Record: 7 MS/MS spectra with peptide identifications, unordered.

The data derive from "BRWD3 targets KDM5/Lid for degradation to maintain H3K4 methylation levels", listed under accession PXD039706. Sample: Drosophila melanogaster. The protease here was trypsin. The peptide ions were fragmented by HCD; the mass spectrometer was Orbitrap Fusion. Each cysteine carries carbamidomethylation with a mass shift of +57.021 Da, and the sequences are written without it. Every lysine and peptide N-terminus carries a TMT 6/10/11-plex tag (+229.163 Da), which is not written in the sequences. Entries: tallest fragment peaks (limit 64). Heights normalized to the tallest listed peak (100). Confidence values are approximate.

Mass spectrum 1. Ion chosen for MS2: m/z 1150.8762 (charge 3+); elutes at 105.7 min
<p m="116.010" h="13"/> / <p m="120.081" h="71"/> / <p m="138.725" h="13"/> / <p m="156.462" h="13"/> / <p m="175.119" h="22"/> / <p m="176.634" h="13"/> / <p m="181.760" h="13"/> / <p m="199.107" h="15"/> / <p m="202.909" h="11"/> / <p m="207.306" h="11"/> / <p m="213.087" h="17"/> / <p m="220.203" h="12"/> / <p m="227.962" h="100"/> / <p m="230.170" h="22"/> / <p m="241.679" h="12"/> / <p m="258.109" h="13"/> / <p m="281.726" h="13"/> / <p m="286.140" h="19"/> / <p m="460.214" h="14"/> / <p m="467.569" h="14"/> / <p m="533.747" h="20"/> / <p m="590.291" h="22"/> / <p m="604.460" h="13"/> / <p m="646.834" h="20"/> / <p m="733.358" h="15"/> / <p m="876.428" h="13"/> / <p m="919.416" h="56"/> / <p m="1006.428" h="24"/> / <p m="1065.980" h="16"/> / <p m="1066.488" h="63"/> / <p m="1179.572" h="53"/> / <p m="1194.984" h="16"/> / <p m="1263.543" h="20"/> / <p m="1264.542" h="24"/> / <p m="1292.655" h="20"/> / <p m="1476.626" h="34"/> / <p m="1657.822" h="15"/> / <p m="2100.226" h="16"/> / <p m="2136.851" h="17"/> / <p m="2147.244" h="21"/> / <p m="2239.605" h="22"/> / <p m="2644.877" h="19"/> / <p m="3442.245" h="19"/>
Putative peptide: VSDSDGEFLLIEAADALPDWASPETCEQR
Match probability: 90%
Close rivals: none close
Matched intensity: 41%
Cleavages seen: 8 of 28
Protein: Protein ecdysoneless (ecd, Q9W032)
What each peak is: 120.08 -> immonium F; 1066.49 -> b8; 919.42 -> b7; 1179.57 -> b9; 1006.43 -> y8; 1264.54 -> y10 isotope; 230.17 -> intact tag; 175.12 -> y1; 1292.66 -> b10; 1263.54 -> y10; 733.36 -> b5; 258.11 -> internal AAD

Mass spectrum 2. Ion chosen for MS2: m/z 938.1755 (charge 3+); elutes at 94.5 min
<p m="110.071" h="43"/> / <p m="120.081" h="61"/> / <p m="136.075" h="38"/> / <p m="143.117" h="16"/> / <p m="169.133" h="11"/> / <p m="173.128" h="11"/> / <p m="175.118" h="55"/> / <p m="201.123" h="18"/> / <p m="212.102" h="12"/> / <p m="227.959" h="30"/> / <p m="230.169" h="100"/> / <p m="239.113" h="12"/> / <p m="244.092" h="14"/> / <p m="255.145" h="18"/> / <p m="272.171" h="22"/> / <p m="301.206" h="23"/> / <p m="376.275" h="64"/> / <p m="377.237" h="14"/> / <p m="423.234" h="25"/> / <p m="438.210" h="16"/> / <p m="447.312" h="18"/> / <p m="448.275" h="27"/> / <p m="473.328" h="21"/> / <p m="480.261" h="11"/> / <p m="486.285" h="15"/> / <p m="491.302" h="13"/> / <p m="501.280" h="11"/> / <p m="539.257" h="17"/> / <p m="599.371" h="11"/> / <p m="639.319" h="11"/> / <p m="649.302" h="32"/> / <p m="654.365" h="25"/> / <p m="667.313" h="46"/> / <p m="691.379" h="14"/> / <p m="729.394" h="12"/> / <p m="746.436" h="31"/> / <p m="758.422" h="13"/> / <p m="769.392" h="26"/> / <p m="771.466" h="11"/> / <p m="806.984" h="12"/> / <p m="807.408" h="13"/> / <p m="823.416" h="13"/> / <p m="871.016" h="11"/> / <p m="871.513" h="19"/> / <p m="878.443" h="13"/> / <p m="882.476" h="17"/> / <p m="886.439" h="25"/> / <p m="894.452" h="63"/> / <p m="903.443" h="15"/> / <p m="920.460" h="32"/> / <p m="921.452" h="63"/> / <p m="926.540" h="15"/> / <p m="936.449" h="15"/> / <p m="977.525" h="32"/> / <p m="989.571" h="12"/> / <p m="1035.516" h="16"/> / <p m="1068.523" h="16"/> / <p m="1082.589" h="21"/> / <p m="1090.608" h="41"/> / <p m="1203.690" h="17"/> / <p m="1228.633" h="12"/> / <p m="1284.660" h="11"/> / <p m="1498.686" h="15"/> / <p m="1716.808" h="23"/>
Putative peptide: QQLFSSGILNNADISILDYDK
Match probability: 99%
Close rivals: none close
Matched intensity: 35%
Cleavages seen: 13 of 20
Protein: IP14311p (Dmel\CG12964, Q29QW0)
What each peak is: 230.17 -> intact tag; 376.28 -> y1; 120.08 -> immonium F; 1090.61 -> b8; 136.08 -> immonium Y; 977.53 -> b7; 746.44 -> b4; 769.39 -> y4; 654.37 -> y3; 1082.59 -> y7; 1203.69 -> b9; 882.48 -> y5; 486.29 -> b2; 691.38 -> y10++; 491.30 -> y2; 599.37 -> b3

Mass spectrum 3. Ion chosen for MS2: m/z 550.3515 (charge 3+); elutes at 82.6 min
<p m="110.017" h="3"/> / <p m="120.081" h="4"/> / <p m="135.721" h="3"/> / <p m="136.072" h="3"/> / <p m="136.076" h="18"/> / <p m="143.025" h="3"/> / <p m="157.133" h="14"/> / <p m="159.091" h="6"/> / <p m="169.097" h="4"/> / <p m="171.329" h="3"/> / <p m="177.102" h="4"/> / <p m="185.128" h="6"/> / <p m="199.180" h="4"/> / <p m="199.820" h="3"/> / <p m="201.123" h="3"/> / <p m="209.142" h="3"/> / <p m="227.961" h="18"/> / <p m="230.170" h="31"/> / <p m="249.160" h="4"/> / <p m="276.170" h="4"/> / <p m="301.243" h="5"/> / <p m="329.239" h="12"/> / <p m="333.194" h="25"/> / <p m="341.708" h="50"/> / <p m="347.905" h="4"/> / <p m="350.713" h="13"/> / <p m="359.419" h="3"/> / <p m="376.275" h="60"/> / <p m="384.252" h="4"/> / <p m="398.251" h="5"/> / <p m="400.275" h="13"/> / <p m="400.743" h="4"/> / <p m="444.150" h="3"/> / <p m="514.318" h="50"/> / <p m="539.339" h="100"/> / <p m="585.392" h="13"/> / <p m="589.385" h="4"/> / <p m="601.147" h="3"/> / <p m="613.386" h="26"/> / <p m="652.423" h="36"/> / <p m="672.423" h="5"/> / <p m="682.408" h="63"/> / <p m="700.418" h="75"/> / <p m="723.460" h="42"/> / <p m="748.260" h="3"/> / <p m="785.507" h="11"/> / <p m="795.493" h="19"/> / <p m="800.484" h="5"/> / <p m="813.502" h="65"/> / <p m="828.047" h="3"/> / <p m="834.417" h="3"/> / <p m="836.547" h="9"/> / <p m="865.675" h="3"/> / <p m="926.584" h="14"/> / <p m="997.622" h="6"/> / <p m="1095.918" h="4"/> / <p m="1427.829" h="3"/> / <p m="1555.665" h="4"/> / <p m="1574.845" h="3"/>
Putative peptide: VANVSLLALYK
Match probability: 99%
Close rivals: none close
Matched intensity: 76%
Cleavages seen: 10 of 10
Protein: Small ribosomal subunit protein uS12 (RpS23, Q8T3U2)
What each peak is: 539.34 -> y2; 700.42 -> b5; 813.50 -> b6; 682.41 -> b5-H2O; 376.28 -> y1; 514.32 -> b3; 723.46 -> y4; 652.42 -> y3; 230.17 -> intact tag; 613.39 -> b4; 795.49 -> b6-H2O; 136.08 -> immonium Y; 926.58 -> b7; 157.13 -> internal LA-CO; 585.39 -> a4; 400.28 -> b2; 329.24 -> b1; 785.51 -> a6; 836.55 -> y5; 997.62 -> b8; 185.13 -> internal LA; 672.42 -> a5; 301.24 -> a1; 201.12 -> internal SL

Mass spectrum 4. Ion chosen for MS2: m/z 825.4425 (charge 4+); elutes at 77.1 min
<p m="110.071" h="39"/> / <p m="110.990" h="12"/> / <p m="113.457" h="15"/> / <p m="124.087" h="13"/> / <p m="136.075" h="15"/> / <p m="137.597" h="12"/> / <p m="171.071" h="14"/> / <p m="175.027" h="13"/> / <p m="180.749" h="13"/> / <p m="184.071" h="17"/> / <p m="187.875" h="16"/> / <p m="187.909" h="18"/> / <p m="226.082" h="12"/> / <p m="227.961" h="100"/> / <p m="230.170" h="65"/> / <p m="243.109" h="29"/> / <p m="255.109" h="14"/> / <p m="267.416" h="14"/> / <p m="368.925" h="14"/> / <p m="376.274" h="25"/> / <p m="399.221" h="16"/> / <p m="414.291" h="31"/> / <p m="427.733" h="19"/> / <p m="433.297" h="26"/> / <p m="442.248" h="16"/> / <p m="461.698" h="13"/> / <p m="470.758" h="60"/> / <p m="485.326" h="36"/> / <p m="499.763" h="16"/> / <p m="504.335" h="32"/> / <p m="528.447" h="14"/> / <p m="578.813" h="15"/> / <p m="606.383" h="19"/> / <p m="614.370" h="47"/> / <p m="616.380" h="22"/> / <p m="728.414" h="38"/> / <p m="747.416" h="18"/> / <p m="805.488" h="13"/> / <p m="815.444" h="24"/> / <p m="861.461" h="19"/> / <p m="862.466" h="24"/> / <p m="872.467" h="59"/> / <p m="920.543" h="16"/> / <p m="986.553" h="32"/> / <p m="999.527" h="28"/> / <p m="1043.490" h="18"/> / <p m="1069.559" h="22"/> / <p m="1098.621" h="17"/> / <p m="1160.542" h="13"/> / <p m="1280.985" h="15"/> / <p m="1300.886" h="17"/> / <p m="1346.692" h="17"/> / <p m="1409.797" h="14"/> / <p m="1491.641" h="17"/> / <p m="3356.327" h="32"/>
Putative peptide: ALAENSGINGTEIVNQLYLAHNNEAGK
Match probability: 99%
Close rivals: none close
Matched intensity: 39%
Cleavages seen: 13 of 26
Protein: T-complex protein 1 subunit theta (CCT8, Q7K3J0)
What each peak is: 230.17 -> intact tag; 872.47 -> b7; 614.37 -> b4; 110.07 -> immonium H; 728.41 -> b5; 485.33 -> b3; 504.34 -> y3; 414.29 -> b2; 433.30 -> y2; 376.27 -> y1; 815.44 -> b6; 1069.56 -> y8; 861.46 -> y6; 747.42 -> y5; 499.76 -> y7++; 136.08 -> immonium Y

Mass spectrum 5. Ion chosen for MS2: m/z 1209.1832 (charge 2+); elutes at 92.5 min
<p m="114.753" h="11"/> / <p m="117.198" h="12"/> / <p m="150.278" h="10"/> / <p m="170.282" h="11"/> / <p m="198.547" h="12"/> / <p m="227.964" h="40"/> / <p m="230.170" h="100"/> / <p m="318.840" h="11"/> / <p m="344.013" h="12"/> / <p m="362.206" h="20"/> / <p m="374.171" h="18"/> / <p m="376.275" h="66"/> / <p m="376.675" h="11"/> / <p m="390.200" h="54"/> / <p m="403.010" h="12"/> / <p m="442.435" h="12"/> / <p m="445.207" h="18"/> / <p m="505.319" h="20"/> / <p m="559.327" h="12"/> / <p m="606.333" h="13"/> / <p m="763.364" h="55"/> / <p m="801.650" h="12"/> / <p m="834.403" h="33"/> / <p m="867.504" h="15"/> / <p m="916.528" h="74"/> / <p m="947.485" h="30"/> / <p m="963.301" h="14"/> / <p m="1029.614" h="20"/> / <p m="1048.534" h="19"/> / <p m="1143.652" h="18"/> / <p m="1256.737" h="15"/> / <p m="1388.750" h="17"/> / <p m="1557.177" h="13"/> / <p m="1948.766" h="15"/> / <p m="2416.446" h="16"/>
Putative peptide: CPFEAITIINLPSNLEK
Match probability: 99%
Close rivals: none close
Matched intensity: 70%
Cleavages seen: 11 of 16
Protein: Protein Pixie (pix, Q9VSS1)
What each peak is: 230.17 -> intact tag; 916.53 -> y6; 376.28 -> y1; 763.36 -> b4; 390.20 -> b1; 834.40 -> b5; 947.49 -> b6; 362.21 -> a1; 505.32 -> y2; 1029.61 -> y7; 1048.53 -> b7; 374.17 -> internal PFE; 445.21 -> internal PFEA; 1143.65 -> y8; 1388.75 -> b10; 1256.74 -> y9; 606.33 -> a3

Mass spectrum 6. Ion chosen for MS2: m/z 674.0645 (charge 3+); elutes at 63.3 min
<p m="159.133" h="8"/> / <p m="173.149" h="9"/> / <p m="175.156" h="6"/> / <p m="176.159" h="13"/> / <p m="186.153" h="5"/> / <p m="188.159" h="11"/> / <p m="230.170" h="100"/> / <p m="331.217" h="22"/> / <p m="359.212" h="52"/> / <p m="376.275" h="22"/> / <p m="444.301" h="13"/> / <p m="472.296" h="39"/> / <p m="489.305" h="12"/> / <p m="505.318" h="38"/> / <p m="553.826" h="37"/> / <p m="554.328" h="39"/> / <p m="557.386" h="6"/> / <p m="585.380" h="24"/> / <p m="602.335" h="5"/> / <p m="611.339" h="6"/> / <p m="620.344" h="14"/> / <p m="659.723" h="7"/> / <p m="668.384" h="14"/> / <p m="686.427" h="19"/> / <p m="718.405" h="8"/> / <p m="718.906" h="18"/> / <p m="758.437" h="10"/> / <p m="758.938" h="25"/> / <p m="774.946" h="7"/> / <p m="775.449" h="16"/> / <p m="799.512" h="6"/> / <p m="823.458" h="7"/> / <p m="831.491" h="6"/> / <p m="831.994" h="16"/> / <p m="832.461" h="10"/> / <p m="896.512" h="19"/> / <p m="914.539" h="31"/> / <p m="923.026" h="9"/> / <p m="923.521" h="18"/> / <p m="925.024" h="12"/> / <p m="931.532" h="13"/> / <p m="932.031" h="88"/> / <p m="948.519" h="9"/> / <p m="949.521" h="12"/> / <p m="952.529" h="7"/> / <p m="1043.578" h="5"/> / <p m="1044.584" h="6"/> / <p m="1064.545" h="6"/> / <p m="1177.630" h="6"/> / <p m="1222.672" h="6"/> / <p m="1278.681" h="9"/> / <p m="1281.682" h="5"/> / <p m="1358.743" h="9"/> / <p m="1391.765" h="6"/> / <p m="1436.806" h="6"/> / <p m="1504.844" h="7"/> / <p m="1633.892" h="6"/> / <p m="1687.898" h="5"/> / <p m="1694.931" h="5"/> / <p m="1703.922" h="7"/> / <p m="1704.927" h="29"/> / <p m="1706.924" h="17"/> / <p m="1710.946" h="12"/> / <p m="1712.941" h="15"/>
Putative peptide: ELLTLDEKDEK
Match probability: 99%
Close rivals: none close
Matched intensity: 52%
Cleavages seen: 10 of 10
Protein: Small ribosomal subunit protein uS4 (RpS9, P55935)
What each peak is: 230.17 -> intact tag; 359.21 -> b1; 554.33 -> y5++ isotope; 472.30 -> b2; 505.32 -> y2; 553.83 -> y5++; 914.54 -> b6; 585.38 -> b3; 376.28 -> y1; 331.22 -> a1; 686.43 -> b4; 620.34 -> y3; 668.38 -> prec-NH3+++; 444.30 -> a2; 489.31 -> y4++; 758.44 -> b9++; 718.41 -> y8++; 774.95 -> y9++; 557.39 -> a3; 611.34 -> y6++; 1044.58 -> b7 isotope; 831.49 -> y10++; 799.51 -> b5; 1043.58 -> b7; 602.34 -> y3-H2O

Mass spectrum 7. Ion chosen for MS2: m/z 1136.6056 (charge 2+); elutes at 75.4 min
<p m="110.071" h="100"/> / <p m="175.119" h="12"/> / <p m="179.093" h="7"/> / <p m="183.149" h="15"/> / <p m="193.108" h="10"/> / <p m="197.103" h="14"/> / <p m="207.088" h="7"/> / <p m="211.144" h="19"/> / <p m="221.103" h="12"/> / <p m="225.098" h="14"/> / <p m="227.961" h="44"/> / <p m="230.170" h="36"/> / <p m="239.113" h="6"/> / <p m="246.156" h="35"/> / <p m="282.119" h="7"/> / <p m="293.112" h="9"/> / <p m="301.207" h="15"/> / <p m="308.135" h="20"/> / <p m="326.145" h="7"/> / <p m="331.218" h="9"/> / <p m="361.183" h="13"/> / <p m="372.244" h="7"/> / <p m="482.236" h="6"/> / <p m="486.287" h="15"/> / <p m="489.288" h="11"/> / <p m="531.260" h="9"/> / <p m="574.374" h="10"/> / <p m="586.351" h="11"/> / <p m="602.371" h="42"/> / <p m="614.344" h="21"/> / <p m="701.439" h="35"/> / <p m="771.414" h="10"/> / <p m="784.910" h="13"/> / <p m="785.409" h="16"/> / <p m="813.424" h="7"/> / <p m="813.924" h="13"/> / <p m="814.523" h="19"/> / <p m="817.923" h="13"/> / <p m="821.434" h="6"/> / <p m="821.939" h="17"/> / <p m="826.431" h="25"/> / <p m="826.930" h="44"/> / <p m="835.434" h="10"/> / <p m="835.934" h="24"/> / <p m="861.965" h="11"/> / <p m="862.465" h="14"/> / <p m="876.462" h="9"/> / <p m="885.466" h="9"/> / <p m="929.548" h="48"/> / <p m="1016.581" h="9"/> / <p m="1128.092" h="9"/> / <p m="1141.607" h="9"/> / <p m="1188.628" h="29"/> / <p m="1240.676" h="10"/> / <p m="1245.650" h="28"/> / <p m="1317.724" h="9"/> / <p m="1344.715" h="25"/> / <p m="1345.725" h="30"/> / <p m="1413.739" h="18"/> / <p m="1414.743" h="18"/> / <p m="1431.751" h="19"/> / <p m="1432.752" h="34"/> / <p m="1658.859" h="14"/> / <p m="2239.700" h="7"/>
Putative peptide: AANQPESTIVVVGTVTDDAR
Match probability: 99%
Close rivals: none close
Matched intensity: 25%
Cleavages seen: 11 of 19
Protein: Large ribosomal subunit protein eL18 (RpL18, Q9VS34)
What each peak is: 230.17 -> intact tag; 246.16 -> y2; 1432.75 -> y14; 1345.73 -> y13; 614.34 -> b4; 1414.74 -> y14-H2O; 486.29 -> b3; 301.21 -> b1; 1658.86 -> y16; 361.18 -> y3; 175.12 -> y1; 586.35 -> a4; 1240.68 -> b10; 1128.09 -> prec-NH3++; 1141.61 -> b9; 372.24 -> b2